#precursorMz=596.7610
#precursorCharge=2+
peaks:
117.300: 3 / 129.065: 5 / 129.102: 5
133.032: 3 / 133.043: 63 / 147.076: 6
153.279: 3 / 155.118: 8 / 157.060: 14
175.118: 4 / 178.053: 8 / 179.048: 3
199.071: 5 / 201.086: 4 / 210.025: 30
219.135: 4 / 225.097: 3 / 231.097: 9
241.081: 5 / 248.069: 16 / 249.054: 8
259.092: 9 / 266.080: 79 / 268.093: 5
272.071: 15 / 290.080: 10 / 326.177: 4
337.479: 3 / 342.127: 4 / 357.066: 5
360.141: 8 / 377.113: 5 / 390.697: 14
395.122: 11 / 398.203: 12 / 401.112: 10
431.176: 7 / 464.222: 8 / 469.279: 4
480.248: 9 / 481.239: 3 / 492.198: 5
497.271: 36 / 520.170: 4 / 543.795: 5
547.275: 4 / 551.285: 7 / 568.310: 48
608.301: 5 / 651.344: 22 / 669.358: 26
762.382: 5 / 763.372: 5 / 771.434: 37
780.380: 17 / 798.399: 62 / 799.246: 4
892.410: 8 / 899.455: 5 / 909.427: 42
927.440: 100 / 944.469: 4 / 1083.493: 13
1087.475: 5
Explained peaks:
* 133.04 = C(cam) immonium
* 155.12 = b1+
* 231.10 = int TE
* 241.08 = int EE-H2O
* 248.07 = y2-H2O+
* 259.09 = int EE
* 266.08 = y2+
* 272.07 = int EC(+57.02)-H2O
* 290.08 = int EC(+57.02)
* 326.18 = b6-H2O++
* 342.13 = int TEE-H2O
* 360.14 = int TEE
* 377.11 = y3-H2O+
* 390.70 = b7-H2O++
* 395.12 = y3+
* 398.20 = b3+
* 431.18 = int ATEE
* 464.22 = b8++
* 469.28 = a4+
* 480.25 = b4-NH3+
* 497.27 = b4+
* 520.17 = int TEEC(+57.02)
* 551.29 = b5-NH3+
* 568.31 = b5+
* 651.34 = b6-H2O+
* 669.36 = b6+
* 780.38 = b7-H2O+
* 798.40 = b7+
* 909.43 = b8-H2O+
* 927.44 = b8+
* 1087.48 = b9+
Best hit: (+26.02)-KNEVATEEC(+57.02)S
Certainty: 85%
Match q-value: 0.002 | From protein: Sentrin-specific protease 8 (Senp8, Q9D2Z4) | Residues: 212-221 | Order not fixed by the main ion series: N2-E3

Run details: The sample was obtained from Mus musculus. The study asks which proteins interact with the deneddylase SENP8 in the mouse spermatogonial cell line GC-1. Flag-tagged SENP8 was overexpressed and pulled down with anti-Flag beads, and the pull-down was compared with a negative control pull-down by label-free LC-MS/MS. The sample: strain: GC-1 spermatogonial cell line; material: cell lysate; genotype: Flag-SENP8 overexpression; extract: anti-Flag immunoprecipitation, in-gel digest. The proteins had been digested by trypsin. The instrument in this experiment was Orbitrap Fusion Lumos. Processing: isotope clusters collapsed and converted to charge 1; other peaks left as measured.